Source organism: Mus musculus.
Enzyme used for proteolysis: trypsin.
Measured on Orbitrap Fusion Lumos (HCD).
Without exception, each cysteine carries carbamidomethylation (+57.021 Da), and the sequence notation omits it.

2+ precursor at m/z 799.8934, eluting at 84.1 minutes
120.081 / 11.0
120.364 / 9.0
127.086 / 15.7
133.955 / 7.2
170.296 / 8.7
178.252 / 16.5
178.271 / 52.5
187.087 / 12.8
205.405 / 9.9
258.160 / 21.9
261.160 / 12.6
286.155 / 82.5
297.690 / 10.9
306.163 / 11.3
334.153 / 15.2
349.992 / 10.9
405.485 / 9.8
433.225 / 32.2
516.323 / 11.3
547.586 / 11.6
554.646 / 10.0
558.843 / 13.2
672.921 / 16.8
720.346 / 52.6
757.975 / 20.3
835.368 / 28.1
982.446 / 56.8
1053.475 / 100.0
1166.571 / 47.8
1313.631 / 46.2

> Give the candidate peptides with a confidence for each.
VWFLAFDGCNLTR
How sure: near certain, 99%

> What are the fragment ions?
720.346: y6
835.368: y7 +D
982.446: y8 +F
1053.475: y9 +A
1166.571: y10 +L
1313.631: y11 +F
286.155: b2 +VW
433.225: b3 +F
258.160: a2
261.160: internal-FL
334.153: internal-WF
120.081: imm. F